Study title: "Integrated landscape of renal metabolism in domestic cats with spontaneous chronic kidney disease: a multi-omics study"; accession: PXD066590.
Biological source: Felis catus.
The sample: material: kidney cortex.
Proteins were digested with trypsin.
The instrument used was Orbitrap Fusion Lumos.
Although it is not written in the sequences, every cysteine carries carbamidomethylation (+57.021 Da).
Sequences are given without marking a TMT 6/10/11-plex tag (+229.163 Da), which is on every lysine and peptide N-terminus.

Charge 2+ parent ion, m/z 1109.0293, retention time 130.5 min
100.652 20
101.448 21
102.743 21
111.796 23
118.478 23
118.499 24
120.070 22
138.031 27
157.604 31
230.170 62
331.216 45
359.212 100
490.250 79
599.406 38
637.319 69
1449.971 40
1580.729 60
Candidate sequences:
1. EMFPFEASTPTGISASCR - 0.60
2. none of these - 0.40
Observed mass: 2216.044 Da
Assigned peaks:
100.652 20 n/a
101.448 21 n/a
102.743 21 n/a
111.796 23 n/a
118.478 23 n/a
118.499 24 n/a
120.070 22 n/a
138.031 27 n/a
157.604 31 n/a
230.170 62 tag ion
331.216 45 a1
359.212 100 b1
490.250 79 b2
599.406 38 n/a
637.319 69 b3
1449.971 40 n/a
1580.729 60 y15